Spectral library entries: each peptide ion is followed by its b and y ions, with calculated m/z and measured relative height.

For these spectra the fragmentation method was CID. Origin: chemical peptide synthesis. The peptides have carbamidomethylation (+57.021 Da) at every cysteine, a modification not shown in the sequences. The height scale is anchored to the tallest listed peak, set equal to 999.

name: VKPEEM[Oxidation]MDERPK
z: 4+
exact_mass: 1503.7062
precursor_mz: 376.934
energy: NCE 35
mz_values: [200.637, 227.637, 228.171, 244.166, 265.158, 292.158, 308.142, 322.672, 351.156, 365.676, 388.192, 421.190, 426.522, 454.266, 461.710, 469.220, 488.709, 526.231, 529.309, 583.309, 639.279, 644.336, 730.344]
intensity_values: [20, 20, 120, 20, 879, 20, 10, 20, 20, 140, 80, 50, 999, 20, 130, 879, 320, 30, 20, 10, 30, 10, 10]
ion: ["y3++", "b4++", "b2", "y2", "y4++", "b5++", "y7+++", "y5++", "y8+++", "b6++", "y6++", "b10+++", "y10+++", "b4", "y7++", "y11+++", "b8++", "y8++", "y4", "b5", "y10++", "y5", "b6"]

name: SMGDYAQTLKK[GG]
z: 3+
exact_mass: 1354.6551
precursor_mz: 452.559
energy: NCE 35
mz_values: [219.080, 261.156, 276.101, 302.195, 366.224, 389.251, 391.128, 401.743, 483.274, 502.335, 540.788, 548.261, 554.192, 569.299, 603.382, 625.229, 634.819, 731.441, 854.335]
intensity_values: [210, 20, 20, 20, 70, 80, 40, 30, 80, 90, 70, 70, 60, 999, 170, 60, 40, 30, 10]
ion: ["b2", "y1", "b3", "y4++", "y5++", "y2", "b4", "y6++", "y7++", "y3", "y8++", "b10++", "b5", "y9++", "y4", "b6", "y10++", "y5", "b8"]

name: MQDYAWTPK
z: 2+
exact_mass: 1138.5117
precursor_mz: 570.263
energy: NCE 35
mz_values: [244.166, 260.106, 301.668, 345.213, 375.133, 504.743, 531.293, 538.197, 602.330, 609.234, 765.393, 795.313, 880.420, 896.361, 1008.479]
intensity_values: [120, 200, 30, 240, 120, 80, 110, 80, 160, 50, 180, 120, 999, 80, 110]
ion: ["y2", "b2", "y5++", "y3", "b3", "y8++", "y4", "b4", "y5", "b5", "y6", "b6", "y7", "b7", "y8"]

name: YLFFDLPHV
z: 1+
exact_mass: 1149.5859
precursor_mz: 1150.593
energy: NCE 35
mz_values: [352.198, 424.223, 465.282, 571.292, 580.309, 686.318, 727.377, 799.403, 874.446, 896.455, 987.530, 1033.514]
intensity_values: [929, 40, 200, 10, 180, 240, 240, 519, 569, 110, 50, 999]
ion: ["y3", "b3", "y4", "b4", "y5", "b5", "y6", "b6", "y7", "b7", "y8", "b8"]

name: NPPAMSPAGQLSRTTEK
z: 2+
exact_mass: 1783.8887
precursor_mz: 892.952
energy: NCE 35
mz_values: [276.155, 309.156, 380.193, 478.251, 511.233, 594.323, 598.265, 634.352, 637.839, 695.318, 703.359, 704.854, 721.384, 738.877, 755.378, 766.355, 787.404, 819.899, 823.377, 834.468, 835.930, 951.435, 962.527, 1019.548, 1064.519, 1090.585, 1151.551, 1187.638, 1274.670, 1307.652, 1405.710, 1408.700, 1476.748, 1509.748, 1573.800, 1638.790]
intensity_values: [10, 10, 20, 20, 50, 10, 50, 20, 30, 10, 40, 20, 50, 20, 40, 20, 619, 150, 10, 50, 999, 10, 20, 40, 10, 30, 10, 270, 150, 20, 70, 20, 100, 20, 140, 10]
ion: ["y2", "b3", "b4", "y4", "b5", "y11++", "b6", "y5", "y12++", "b7", "y13++", "b14++", "y6", "y14++", "b15++", "b8", "y15++", "b16++", "b9", "y7", "y16++", "b10", "y8", "y9", "b11", "y10", "b12", "y11", "y12", "b13", "y13", "b14", "y14", "b15", "y15", "b16"]

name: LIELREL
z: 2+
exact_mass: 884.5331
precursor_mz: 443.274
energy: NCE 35
mz_values: [132.102, 227.175, 261.145, 313.205, 330.190, 356.218, 377.727, 386.732, 417.246, 530.330, 625.403, 659.372, 754.446, 772.456]
intensity_values: [140, 150, 70, 110, 40, 30, 749, 859, 30, 30, 350, 460, 999, 70]
ion: ["y1", "b2", "y2", "b5++", "y5++", "b3", "b6++", "y6++", "y3", "y4", "b5", "y5", "b6", "y6"]

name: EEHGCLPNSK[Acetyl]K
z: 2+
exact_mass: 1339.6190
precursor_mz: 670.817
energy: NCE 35
mz_values: [317.218, 396.151, 404.250, 453.173, 469.195, 518.293, 541.774, 597.764, 606.296, 613.203, 615.346, 726.288, 728.430, 823.340, 888.461, 937.383, 945.482, 1024.415, 1082.541, 1194.521]
intensity_values: [30, 70, 40, 30, 10, 20, 999, 100, 70, 70, 460, 160, 150, 10, 100, 30, 380, 20, 20, 50]
ion: ["y2", "b3", "y3", "b4", "b8++", "y4", "y9++", "b10++", "y10++", "b5", "y5", "b6", "y6", "b7", "y7", "b8", "y8", "b9", "y9", "b10"]

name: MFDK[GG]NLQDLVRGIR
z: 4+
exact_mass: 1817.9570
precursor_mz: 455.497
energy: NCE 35
mz_values: [251.166, 279.116, 300.701, 357.243, 375.666, 394.143, 395.235, 414.756, 432.208, 475.948, 478.785, 496.237, 514.290, 535.327, 563.313, 592.349, 636.281, 750.324]
intensity_values: [100, 40, 10, 170, 20, 20, 20, 290, 50, 90, 829, 30, 529, 160, 999, 80, 10, 20]
ion: ["y4++", "b2", "y5++", "y6++", "b5++", "b3", "y10+++", "y7++", "b6++", "y11+++", "y8++", "b7++", "y12+++", "y9++", "y13+++", "y10++", "b4", "b5"]

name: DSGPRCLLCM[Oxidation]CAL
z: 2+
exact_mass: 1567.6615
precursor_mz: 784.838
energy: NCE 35
mz_values: [363.170, 510.205, 513.242, 603.757, 606.771, 655.298, 670.236, 673.272, 683.772, 719.291, 727.325, 896.404, 899.440, 1056.434, 1059.471, 1206.506]
intensity_values: [50, 100, 50, 60, 20, 100, 470, 260, 450, 999, 60, 20, 609, 50, 230, 140]
ion: ["y3", "y4", "b5", "b10++", "y9++", "y10++", "y5", "b6", "b11++", "b12++", "y12++", "y7", "b8", "y8", "b9", "b10"]

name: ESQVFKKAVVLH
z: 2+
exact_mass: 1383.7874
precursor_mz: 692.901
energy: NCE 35
mz_values: [269.161, 345.140, 368.229, 397.766, 424.237, 444.209, 459.756, 467.298, 471.300, 509.290, 520.834, 538.335, 558.824, 584.864, 591.277, 615.366, 628.380, 666.430, 719.372, 794.525, 847.467, 918.504, 941.593, 1017.573, 1040.661, 1116.641, 1229.725]
intensity_values: [209, 116, 232, 139, 23, 70, 46, 46, 209, 70, 163, 186, 46, 488, 116, 395, 558, 651, 93, 279, 186, 70, 441, 186, 186, 279, 999]
ion: ["y2", "b3", "y3", "y7++", "b7++", "b4", "b8++", "y4", "y8++", "b9++", "y9++", "y5", "b10++", "y10++", "b5", "b11++", "y11++", "y6", "b6", "y7", "b7", "b8", "y8", "b9", "y9", "b10", "b11"]